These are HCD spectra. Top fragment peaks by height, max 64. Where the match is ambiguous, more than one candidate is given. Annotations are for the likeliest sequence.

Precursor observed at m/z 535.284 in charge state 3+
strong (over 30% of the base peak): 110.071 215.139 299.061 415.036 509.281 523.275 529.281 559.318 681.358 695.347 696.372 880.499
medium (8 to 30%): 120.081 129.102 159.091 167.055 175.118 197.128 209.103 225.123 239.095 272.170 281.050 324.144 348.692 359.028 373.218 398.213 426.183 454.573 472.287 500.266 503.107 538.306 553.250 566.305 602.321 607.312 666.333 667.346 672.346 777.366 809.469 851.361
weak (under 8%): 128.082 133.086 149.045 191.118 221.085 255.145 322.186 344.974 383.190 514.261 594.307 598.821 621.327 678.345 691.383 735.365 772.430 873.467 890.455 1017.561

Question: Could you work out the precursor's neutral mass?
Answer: Neutral mass: 1602.830 Da; formula: (m/z − 1.00728) × 3.

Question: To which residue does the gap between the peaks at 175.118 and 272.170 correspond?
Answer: Observed 97.052, residue mass 97.053, matched to proline (P).

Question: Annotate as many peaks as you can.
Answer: 215.14 = a2; 559.32 = y5; 681.36 = y12 2+; 110.07 = H immonium; 509.28 = y9 2+; 529.28 = prec-H2O 3+; 880.50 = y8; 696.37 = y6; 602.32 = y10 2+; 159.09 = W immonium; 472.29 = y4; 348.69 = y6 2+; 672.35 = y12-H2O 2+; 373.22 = y3; 324.14 = internal-WH; 209.10 = internal-HA; 272.17 = y2; 607.31 = b11-H2O 2+; 454.57 = y12 3+; 225.12 = b2-H2O; 175.12 = y1; 777.37 = b7-H2O; 514.26 = b9-H2O 2+; 255.15 = y2-NH3; 1017.56 = y9; 890.46 = b8-H2O; 322.19 = internal-HAL; 383.19 = b4-H2O

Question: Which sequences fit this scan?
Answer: ELGTWHALHSVTPR [high, 99%]